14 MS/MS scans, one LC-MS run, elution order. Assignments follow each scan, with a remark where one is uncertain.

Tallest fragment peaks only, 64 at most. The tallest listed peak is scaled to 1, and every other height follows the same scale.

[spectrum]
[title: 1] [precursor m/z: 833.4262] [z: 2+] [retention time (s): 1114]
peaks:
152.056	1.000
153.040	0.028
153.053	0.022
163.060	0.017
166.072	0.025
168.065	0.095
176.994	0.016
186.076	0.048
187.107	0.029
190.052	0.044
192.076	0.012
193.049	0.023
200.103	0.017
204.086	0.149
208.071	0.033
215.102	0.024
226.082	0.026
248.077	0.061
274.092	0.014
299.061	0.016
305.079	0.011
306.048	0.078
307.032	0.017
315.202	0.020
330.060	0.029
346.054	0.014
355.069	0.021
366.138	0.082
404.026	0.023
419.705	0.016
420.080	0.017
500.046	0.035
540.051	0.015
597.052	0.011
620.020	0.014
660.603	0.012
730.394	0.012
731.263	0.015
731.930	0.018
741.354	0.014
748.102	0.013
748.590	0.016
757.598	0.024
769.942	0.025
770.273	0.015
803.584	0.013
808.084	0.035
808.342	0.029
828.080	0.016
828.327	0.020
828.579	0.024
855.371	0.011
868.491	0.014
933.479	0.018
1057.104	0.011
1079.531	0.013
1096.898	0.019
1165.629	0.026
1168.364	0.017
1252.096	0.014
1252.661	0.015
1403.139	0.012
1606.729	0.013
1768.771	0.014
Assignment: DVAQSPEAPKQEAPAK - 50%; or something else - 50%
Annotated peaks: a2 = 187.11 | b2 = 215.10 | y3 = 315.20 | y8 = 868.49 | y11 = 1165.63 | y12 = 1252.66

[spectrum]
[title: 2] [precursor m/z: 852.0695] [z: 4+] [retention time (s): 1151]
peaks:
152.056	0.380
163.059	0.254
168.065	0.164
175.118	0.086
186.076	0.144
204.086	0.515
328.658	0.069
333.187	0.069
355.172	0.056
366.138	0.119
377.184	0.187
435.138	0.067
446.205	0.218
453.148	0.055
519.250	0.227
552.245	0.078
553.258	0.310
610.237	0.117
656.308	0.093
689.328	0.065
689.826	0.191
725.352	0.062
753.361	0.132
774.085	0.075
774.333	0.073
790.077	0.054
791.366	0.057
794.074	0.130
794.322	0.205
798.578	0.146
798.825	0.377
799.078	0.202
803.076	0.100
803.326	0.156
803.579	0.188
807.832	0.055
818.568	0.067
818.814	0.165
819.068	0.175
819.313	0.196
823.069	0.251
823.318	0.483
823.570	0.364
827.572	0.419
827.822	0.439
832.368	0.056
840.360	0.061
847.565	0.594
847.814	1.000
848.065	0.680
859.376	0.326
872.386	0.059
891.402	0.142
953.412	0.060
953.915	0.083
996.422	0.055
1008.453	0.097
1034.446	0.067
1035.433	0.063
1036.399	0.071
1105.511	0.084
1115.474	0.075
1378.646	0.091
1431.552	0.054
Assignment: ERS(ph)PEGPREEEAAGGEEES(ph)PDSS(ph)PHGEASR - 55%; or ERS(ph)PEGPREEEAAGGEEES(ph)PDS(ph)SPHGEASR - 20%; or something else - 25%
The site of the modification is ambiguous.
Annotated peaks, assuming the first: y1 = 175.12 | y6^2 = 328.66 | y3 = 333.19 | b3-H3PO4 = 355.17 | y7^2 = 377.18 | b3-H2O = 435.14 | b3 = 453.15 | y5 = 519.25 | y11^2 = 610.24 | y6 = 656.31 | y7 = 753.36 | b15-H2O^2 = 807.83 | p-H3PO4^4 = 827.57 | p-H3PO4^4 iso1 = 827.82 | b16-H3PO4^2 = 832.37 | p-H2O^4 = 847.57 | p-NH3^4 = 847.81 | p-NH3^4 iso1 = 848.07

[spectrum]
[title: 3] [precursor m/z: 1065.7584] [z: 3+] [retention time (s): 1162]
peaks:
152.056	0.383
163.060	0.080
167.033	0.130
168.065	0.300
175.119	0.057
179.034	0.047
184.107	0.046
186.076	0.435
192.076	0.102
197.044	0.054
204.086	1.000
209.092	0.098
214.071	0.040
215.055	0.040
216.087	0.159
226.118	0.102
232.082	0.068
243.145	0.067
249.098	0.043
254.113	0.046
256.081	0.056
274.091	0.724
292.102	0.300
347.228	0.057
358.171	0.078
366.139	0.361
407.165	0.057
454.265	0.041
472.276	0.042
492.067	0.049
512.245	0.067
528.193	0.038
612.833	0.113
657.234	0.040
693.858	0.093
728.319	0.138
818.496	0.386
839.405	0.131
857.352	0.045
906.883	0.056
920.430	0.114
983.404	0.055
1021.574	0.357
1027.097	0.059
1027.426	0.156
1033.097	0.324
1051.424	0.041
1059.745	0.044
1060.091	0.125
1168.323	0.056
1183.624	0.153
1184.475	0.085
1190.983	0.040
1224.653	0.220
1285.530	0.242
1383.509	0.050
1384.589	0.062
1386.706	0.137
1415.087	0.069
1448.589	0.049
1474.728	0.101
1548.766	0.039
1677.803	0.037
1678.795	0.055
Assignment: NKDQSEQETSDADQHVTSNAS(ph)DSESSYR - 80%; or NKDQSEQETSDADQHVTS(ph)NASDSESSYR - 5%; or something else - 15%
The site of the modification is ambiguous.
Annotated peaks, assuming the first: y1 = 175.12 | b2-NH3 = 226.12 | b2 = 243.15 | b3 = 358.17 | y4 = 512.25 | y6 = 728.32 | b15^2 = 857.35 | b16^2 = 906.88 | y9-H3PO4 = 983.40 | p-H3PO4^3 = 1033.10 | p-H2O^3 = 1059.75 | p-NH3^3 = 1060.09 | y11-H3PO4 = 1184.48 | y12-H3PO4 = 1285.53 | y12 = 1383.51 | y13-H3PO4 = 1384.59 | b13 = 1448.59

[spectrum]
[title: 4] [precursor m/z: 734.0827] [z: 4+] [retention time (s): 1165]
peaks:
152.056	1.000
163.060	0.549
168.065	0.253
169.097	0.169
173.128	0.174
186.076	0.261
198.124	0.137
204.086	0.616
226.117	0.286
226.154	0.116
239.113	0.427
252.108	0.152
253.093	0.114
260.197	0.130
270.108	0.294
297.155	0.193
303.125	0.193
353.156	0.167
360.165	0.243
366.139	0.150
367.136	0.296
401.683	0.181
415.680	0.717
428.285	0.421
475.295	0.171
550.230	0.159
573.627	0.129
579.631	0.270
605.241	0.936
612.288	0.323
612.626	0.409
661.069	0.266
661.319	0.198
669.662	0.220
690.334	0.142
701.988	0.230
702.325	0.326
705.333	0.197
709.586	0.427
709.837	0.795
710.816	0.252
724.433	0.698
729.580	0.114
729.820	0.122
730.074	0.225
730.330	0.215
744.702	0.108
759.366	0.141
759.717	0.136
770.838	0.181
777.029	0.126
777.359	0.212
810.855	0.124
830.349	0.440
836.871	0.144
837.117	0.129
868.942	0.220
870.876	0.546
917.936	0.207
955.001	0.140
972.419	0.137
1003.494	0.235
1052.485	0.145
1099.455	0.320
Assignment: THNHDPQPGDPNS(ph)RPSS(ph)PKPAQPALK - 40%; or THNHDPQPGDPNSRPS(ph)S(ph)PKPAQPALK - 35%; or THNHDPQPGDPNS(ph)RPS(ph)SPKPAQPALK - 10%; or something else - 15%
The site of the modification is ambiguous.
Annotated peaks, assuming the first: b2 = 239.11 | y2 = 260.20 | int. PGD = 270.11 | int. PAQ = 297.16 | b5^2 = 303.13 | b3 = 353.16 | int. NHD = 367.14 | b7^2 = 415.68 | y4 = 428.29 | y9^2 = 475.30 | b10^2 = 550.23 | b5 = 605.24 | y16^3 = 612.29 | y16^3 iso1 = 612.63 | y19^3 = 701.99 | y19^3 iso1 = 702.33 | p-H3PO4^4 = 709.59 | p-H3PO4^4 iso1 = 709.84 | y7 = 724.43 | p-H2O^4 = 729.58 | p-NH3^4 = 729.82 | p-NH3^4 iso1 = 730.07 | p-NH3^4 iso2 = 730.33 | y21^3 = 777.03 | y21^3 iso1 = 777.36 | b7 = 830.35 | y16-H3PO4^2 = 868.94 | y16^2 = 917.94 | y19-H3PO4^2 = 1003.49 | y19^2 = 1052.49 | b10 = 1099.46

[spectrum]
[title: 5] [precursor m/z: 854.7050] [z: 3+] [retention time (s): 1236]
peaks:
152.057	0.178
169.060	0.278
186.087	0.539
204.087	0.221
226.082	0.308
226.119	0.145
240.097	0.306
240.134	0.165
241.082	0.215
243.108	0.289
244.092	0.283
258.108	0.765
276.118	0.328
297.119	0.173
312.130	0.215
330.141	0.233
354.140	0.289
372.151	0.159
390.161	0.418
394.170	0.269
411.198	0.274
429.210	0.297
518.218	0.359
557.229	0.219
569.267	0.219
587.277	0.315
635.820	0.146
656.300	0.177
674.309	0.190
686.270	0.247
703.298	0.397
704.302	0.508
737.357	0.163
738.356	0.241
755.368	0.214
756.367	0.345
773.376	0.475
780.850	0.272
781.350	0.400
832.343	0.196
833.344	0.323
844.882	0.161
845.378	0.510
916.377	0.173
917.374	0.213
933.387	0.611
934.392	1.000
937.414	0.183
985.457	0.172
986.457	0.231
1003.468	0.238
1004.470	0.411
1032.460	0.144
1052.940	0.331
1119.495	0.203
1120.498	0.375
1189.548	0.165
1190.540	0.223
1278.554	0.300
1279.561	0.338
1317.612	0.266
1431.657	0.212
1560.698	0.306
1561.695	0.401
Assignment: EQSIC(cam)AAEEQPAEDGQGETNKN(deam)R - 35%; or EQSIC(cam)AAEEQPAEDGQGETN(deam)KNR - 20%; or something else - 45%
The site of the modification is ambiguous.
Annotated peaks, assuming the first: b2-H2O = 240.10 | b2-NH3 = 241.08 | b2 = 258.11 | y17^2 = 937.41 | y9-H2O = 986.46 | y9 = 1004.47 | y19^2 = 1052.94 | y10 = 1119.50

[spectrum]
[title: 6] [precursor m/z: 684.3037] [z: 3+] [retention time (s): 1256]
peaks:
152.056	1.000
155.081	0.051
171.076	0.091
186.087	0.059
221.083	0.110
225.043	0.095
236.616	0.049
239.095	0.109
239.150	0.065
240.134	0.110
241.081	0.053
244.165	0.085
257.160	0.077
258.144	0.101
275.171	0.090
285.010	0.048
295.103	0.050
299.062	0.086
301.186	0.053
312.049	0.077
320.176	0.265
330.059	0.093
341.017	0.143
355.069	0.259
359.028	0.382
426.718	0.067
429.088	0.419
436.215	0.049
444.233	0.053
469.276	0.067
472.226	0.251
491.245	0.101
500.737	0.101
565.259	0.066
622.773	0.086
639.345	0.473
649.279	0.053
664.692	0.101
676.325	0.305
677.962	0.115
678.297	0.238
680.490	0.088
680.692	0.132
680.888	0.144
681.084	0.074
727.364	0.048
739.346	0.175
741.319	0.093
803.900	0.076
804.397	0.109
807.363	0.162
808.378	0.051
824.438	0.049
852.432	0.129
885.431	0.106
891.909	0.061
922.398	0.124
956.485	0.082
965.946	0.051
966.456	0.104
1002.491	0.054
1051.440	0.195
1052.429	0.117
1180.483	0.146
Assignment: QKN(deam)SGQNLEEDMGQSEQK - 50%; or QKNSGQN(deam)LEEDMGQSEQK - 35%; or QKNSGQ(deam)NLEEDMGQSEQK - 5%
The site of the modification is ambiguous.
Annotated peaks, assuming the first: b2-H2O = 239.15 | b2-NH3 = 240.13 | b2 = 257.16 | y2-NH3 = 258.14 | y2 = 275.17 | b8^2 = 436.22 | y4 = 491.25 | b9^2 = 500.74 | b10^2 = 565.26 | b11^2 = 622.77 | y6 = 676.33 | p-H2O^3 = 678.30 | b7-NH3 = 741.32 | y7 = 807.36 | y8 = 922.40 | y9 = 1051.44 | y10 = 1180.48

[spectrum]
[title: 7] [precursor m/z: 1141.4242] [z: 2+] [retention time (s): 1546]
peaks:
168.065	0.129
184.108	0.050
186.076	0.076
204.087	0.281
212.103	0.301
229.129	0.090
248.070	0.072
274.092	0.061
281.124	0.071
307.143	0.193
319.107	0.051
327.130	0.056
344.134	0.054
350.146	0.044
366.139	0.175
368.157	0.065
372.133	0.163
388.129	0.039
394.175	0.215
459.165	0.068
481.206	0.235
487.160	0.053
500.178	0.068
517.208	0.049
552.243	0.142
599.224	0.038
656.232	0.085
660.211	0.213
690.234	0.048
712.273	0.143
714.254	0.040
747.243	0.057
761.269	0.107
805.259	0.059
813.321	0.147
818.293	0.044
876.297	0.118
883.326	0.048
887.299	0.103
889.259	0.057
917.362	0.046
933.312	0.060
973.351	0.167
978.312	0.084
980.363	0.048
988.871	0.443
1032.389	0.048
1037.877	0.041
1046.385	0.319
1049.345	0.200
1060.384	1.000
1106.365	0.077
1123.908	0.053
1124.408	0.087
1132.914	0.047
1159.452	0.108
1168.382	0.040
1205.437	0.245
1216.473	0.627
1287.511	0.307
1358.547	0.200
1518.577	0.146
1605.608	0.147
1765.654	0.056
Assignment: DPNC(cam)SC(cam)AAGGSYAC(cam)AGSC(cam)KC(cam)K with an M+1 precursor - 75%; or something else - 25%
Annotated peaks: y2 = 307.14 | b3 = 327.13 | a4 = 459.17 | b4 = 487.16 | b7 = 805.26 | b8 = 876.30 | b9 = 933.31

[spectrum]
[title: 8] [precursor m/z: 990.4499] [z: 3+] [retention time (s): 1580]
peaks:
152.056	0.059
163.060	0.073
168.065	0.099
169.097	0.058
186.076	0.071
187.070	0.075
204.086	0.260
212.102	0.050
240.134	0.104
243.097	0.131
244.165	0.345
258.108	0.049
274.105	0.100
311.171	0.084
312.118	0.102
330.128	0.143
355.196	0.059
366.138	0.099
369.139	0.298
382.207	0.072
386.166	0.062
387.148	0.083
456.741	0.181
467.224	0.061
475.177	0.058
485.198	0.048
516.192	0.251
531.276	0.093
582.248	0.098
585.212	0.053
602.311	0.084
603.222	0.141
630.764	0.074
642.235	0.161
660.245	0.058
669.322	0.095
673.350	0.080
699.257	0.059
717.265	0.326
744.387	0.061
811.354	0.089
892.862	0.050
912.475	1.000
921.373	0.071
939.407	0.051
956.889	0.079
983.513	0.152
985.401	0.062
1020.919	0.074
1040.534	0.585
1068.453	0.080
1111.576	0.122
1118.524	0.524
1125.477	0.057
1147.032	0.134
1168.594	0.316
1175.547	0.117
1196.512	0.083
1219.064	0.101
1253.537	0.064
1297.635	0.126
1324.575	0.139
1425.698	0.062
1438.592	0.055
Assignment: no reliable match

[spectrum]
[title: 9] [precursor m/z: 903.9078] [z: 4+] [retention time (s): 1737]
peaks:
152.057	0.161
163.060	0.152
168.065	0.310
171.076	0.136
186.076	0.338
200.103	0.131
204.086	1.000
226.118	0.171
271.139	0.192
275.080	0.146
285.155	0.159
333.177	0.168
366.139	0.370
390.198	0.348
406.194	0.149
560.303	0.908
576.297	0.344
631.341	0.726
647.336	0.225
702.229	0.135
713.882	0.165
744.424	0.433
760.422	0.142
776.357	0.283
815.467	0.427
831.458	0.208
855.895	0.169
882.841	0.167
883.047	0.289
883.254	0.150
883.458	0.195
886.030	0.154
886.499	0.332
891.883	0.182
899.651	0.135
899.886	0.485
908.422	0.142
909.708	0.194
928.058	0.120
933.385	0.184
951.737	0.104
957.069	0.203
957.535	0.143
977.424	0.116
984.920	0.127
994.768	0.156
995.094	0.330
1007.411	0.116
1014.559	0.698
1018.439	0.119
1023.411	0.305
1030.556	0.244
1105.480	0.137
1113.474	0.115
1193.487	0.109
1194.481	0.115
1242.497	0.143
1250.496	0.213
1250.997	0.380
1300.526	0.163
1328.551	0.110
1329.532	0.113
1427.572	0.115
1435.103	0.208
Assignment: GSEGSP(ox)GHP(ox)GQP(ox)GPPGP(ox)P(ox)GAP(ox)GPC(cam)C(cam)GGVGAAAIAGIGGEK - 15%; or GSEGSP(ox)GHP(ox)GQP(ox)GP(ox)PGPP(ox)GAP(ox)GPC(cam)C(cam)GGVGAAAIAGIGGEK - 5%; or GSEGSP(ox)GHP(ox)GQP(ox)GPP(ox)GP(ox)PGAP(ox)GPC(cam)C(cam)GGVGAAAIAGIGGEK - 5%; or GSEGSP(ox)GHP(ox)GQP(ox)GP(ox)P(ox)GPPGAP(ox)GPC(cam)C(cam)GGVGAAAIAGIGGEK - 5%; or something else - 70%
The site of the modification is ambiguous.
Annotated peaks, assuming the first: int. GAA = 200.10 | int. GGVG = 271.14 | int. C(cam)GG = 275.08 | int. GVGA = 285.16 | y3 = 333.18 | y4 = 390.20 | y6 = 560.30 | y7 = 631.34 | y8 = 744.42 | y9 = 815.47 | y10 = 886.50 | p-NH3^4 = 899.65 | b20^2 = 899.89 | y11 = 957.54 | b22^2 = 984.92 | y12 = 1014.56 | b11 = 1023.41 | b13 = 1193.49 | b13 iso1 = 1194.48 | b27^2 = 1250.50 | b27^2 iso1 = 1251.00 | b29^2 = 1328.55 | b16-NH3 = 1427.57 | b32^2 = 1435.10

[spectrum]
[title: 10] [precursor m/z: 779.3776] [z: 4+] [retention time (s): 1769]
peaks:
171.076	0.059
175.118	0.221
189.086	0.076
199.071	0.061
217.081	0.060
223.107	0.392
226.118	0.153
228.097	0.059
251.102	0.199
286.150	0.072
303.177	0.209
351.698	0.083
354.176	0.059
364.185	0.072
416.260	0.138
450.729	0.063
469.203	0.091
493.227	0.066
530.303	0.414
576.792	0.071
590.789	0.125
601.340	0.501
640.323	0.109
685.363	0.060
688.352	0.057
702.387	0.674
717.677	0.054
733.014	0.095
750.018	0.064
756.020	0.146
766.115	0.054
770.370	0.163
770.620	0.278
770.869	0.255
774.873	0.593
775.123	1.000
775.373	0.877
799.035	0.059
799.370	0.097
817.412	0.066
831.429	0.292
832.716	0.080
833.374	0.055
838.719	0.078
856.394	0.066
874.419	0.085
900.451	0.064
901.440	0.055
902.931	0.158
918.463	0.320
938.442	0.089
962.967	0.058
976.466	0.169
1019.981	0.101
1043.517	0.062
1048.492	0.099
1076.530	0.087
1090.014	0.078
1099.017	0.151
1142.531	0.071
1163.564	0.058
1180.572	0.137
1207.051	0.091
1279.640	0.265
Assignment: SYIEVSHGLGHVPQQN(deam)GFSGTSETANIQR - 85%; or SYIEVSHGLGHVPQQ(deam)NGFSGTSETANIQR - 5%; or SYIEVSHGLGHVPQ(deam)QNGFSGTSETANIQR - 5%
The site of the modification is ambiguous.
Precursor error: +0.3 ppm | Intensity explained: 83% | Backbone bonds with an ion: 19 of 28 | Residues whose order the peaks leave open: S1-Y2, V5-G10, P13-N16
Annotated peaks, assuming the first: int. TS-H2O = 171.08 | y1 = 175.12 | int. TS = 189.09 | int. SE-H2O = 199.07 | int. SE = 217.08 | a2 = 223.11 | int. PQ = 226.12 | b2 = 251.10 | y2-NH3 = 286.15 | y2 = 303.18 | y6^2 = 351.70 | int. PQQ = 354.18 | b3 = 364.19 | y3 = 416.26 | y8-H2O^2 = 450.73 | int. PQQN(deam) = 469.20 | b4 = 493.23 | y4 = 530.30 | b11^2 = 590.79 | y5 = 601.34 | b12^2 = 640.32 | y6-NH3 = 685.36 | y6 = 702.39 | b21^3 = 733.01 | p-H2O^4 = 774.87 | p-NH3^4 = 775.12 | p-NH3^4 iso1 = 775.37 | y7 = 831.43 | b24^3 = 838.72 | b16^2 = 874.42 | y8-H2O = 900.45 | y8-NH3 = 901.44 | b17^2 = 902.93 | y8 = 918.46 | b18^2 = 976.47 | b19^2 = 1019.98 | b10 = 1043.52 | b20^2 = 1048.49 | y10 = 1076.53 | b21-H2O^2 = 1090.01 | b21^2 = 1099.02 | b22^2 = 1142.53 | y11 = 1163.56 | b11 = 1180.57 | b23^2 = 1207.05 | b12 = 1279.64

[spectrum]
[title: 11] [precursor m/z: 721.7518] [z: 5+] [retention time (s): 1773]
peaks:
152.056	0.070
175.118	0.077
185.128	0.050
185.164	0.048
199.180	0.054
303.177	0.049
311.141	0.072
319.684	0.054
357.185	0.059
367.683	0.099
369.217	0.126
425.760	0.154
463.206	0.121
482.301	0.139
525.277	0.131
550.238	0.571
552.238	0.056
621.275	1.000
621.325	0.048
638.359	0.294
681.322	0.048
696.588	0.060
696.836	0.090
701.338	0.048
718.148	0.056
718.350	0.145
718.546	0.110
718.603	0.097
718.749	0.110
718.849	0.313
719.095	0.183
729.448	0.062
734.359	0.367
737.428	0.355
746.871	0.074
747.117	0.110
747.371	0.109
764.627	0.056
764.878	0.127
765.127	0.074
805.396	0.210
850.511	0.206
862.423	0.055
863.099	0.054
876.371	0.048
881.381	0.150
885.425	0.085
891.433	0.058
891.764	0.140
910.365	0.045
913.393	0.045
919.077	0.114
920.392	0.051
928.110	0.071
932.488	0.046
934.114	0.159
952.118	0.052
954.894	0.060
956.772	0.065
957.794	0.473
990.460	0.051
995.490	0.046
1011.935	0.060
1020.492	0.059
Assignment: KNNPAIVIIGNN(deam)GQIHYDHQNDGASQALASC(cam)QR - 60%; or KNNPAIVIIGNNGQIHYDHQN(deam)DGASQALASC(cam)QR - 15%; or KNNPAIVIIGN(deam)NGQIHYDHQNDGASQALASC(cam)QR - 10%; or something else - 15%
The site of the modification is ambiguous.
Annotated peaks, assuming the first: y1 = 175.12 | int. AI = 185.13 | y2 = 303.18 | y5^2 = 311.14 | b6^2 = 319.68 | b3 = 357.19 | y6^2 = 367.68 | b7^2 = 369.22 | b8^2 = 425.76 | y3 = 463.21 | b9^2 = 482.30 | b5 = 525.28 | y4 = 550.24 | y5 = 621.28 | b6 = 638.36 | p-H2O^5 = 718.15 | p-NH3^5 = 718.35 | p-NH3^5 iso1 = 718.55 | p-NH3^5 iso2 = 718.75 | y6 = 734.36 | b7 = 737.43 | y7 = 805.40 | b8 = 850.51 | b24^3 = 862.42 | y24^3 = 881.38 | b25^3 = 891.43 | b25^3 iso1 = 891.76 | y25^3 = 919.08 | b26^3 = 934.11 | y26^3 = 956.77 | b27^3 = 957.79 | b28^3 = 995.49 | y9 = 1020.49

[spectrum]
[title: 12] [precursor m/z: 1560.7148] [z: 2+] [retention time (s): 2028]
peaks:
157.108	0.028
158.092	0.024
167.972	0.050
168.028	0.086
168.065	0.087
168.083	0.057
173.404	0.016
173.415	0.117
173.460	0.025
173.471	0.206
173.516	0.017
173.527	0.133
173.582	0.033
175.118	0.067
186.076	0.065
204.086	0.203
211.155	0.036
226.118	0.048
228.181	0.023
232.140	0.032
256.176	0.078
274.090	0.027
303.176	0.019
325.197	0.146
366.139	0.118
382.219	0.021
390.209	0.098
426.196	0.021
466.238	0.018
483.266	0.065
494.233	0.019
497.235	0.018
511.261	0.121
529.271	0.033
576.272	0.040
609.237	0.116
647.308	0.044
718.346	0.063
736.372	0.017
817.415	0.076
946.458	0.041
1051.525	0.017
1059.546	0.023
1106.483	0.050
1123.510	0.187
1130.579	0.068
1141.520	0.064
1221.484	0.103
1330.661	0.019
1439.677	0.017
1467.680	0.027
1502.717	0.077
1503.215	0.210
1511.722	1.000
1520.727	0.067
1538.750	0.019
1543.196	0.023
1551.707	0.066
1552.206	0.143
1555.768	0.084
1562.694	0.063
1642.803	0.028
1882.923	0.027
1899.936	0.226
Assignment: RVS(ph)GEPQQSGDGSLSPQAEAIEVAAGESAGR - 98%
Precursor error: -0.2 ppm | Intensity explained: 61% | Backbone bonds with an ion: 17 of 30 | Residues whose order the peaks leave open: R1-V2, S3-E5, P6-D11, G12-L14, P16-Q17, A18-E19, G26-E27
Annotated peaks: y1-H2O = 157.11 | y1-NH3 = 158.09 | y1 = 175.12 | int. PQ = 226.12 | a2 = 228.18 | y2 = 232.14 | b2 = 256.18 | y3 = 303.18 | b3-H3PO4 = 325.20 | b4-H3PO4 = 382.22 | y4 = 390.21 | int. PQAE = 426.20 | int. PQAEA = 497.24 | b5-H3PO4 = 511.26 | y6 = 576.27 | b5 = 609.24 | y7 = 647.31 | y8 = 718.35 | b7-H3PO4 = 736.37 | y9 = 817.42 | y10 = 946.46 | y11 = 1059.55 | b11-H3PO4 = 1123.51 | y12 = 1130.58 | b11 = 1221.48 | y14 = 1330.66 | b15-H3PO4 = 1467.68 | p-H3PO4^2 = 1511.72 | y16-NH3 = 1538.75 | p-H2O^2 = 1551.71 | p-NH3^2 = 1552.21 | y16 = 1555.77 | y17 = 1642.80 | y20-NH3 = 1882.92 | y20 = 1899.94

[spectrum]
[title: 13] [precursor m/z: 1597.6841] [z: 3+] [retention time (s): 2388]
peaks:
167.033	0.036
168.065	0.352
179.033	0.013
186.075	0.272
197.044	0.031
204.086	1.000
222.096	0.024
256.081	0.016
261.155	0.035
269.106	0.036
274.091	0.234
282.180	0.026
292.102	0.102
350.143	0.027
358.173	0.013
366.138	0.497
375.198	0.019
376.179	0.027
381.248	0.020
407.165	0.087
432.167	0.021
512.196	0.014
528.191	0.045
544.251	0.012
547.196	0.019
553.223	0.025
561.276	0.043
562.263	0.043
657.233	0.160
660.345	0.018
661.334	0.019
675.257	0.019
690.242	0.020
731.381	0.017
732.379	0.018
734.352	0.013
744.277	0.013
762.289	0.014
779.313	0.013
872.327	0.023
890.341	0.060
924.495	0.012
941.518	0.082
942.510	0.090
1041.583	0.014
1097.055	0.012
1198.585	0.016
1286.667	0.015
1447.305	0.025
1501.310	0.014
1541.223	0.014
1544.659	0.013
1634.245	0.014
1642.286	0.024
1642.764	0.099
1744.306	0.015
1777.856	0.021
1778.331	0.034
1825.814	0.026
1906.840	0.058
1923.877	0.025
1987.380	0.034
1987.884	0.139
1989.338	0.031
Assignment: FQAY(ph)DWGS(ph)PVQNRMHYDQSQPPYYNVTAMN(deam)VPIAVWNGGK with an M+1 precursor - 20%; or FQAYDWGS(ph)PVQNRMHYDQS(ph)QPPYYNVTAMNVPIAVWNGGK with an M+2 precursor - 5%; or FQAYDWGS(ph)PVQNRMHYDQSQPPYYNVT(ph)AMNVPIAVWNGGK with an M+2 precursor - 5%; or FQAY(ph)DWGS(ph)PVQNRMHYDQSQPPYYN(deam)VTAMNVPIAVWNGGK with an M+1 precursor - 5%; or something else - 65%
Annotated peaks, assuming the first: y3 = 261.16 | y4-NH3 = 358.17 | y4 = 375.20 | y5-NH3 = 544.25 | y5 = 561.28 | y6 = 660.35 | y7 = 731.38 | y7 iso1 = 732.38 | y9-NH3 = 924.50 | y9 = 941.52 | y27^2 = 1541.22

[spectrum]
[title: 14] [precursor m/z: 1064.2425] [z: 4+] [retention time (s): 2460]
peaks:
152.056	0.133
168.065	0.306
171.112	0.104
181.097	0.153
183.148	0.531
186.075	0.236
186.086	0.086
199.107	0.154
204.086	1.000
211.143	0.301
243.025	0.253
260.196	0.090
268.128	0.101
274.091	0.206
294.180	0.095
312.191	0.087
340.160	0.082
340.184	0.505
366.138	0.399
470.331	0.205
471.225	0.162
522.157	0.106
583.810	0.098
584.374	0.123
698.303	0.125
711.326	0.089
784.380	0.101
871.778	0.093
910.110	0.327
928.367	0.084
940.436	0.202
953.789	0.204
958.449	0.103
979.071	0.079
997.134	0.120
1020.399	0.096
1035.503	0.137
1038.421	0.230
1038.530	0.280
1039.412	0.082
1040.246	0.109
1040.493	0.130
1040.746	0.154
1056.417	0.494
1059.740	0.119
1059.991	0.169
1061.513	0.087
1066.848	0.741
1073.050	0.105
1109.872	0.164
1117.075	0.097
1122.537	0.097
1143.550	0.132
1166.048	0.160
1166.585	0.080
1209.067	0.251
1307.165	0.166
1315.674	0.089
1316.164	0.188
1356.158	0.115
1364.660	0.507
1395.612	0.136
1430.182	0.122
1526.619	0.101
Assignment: SSS(ph)PTSSLTQPIEMPTLSSS(ph)PTEERPTVGPGQQDNPLLK - 40%; or S(ph)SSPTSSLTQPIEMPTLSSS(ph)PTEERPTVGPGQQDNPLLK - 20%; or SS(ph)SPTSSLTQPIEMPTLSSS(ph)PTEERPTVGPGQQDNPLLK - 10%; or something else - 30%
The site of the modification is ambiguous.
Annotated peaks, assuming the first: y2 = 260.20 | int. PTL-H2O = 294.18 | int. PTL = 312.19 | int. GPGQ = 340.16 | int. PIE = 340.18 | y4 = 470.33 | int. PIEM = 471.23 | b5-H2O = 522.16 | y11^2 = 583.81 | y5 = 584.37 | y25^3 = 910.11 | b9 = 928.37 | y26^3 = 953.79 | b10-H3PO4 = 958.45 | b10-H2O = 1038.42 | y19^2 = 1038.53 | b10 = 1056.42 | p-H2O^4 = 1059.74 | p-NH3^4 = 1059.99 | y29^3 = 1066.85 | y20-H3PO4^2 = 1073.05 | y22^2 = 1209.07 | y25-H3PO4^2 = 1315.67 | y25-H3PO4^2 iso1 = 1316.16 | y25-NH3^2 = 1356.16 | y25^2 = 1364.66 | b13 = 1395.61 | y26^2 = 1430.18

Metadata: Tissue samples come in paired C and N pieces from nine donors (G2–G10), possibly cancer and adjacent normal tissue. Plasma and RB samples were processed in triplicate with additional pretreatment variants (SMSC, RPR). Digestion of the proteins employed trypsin. Fragmentation by HCD.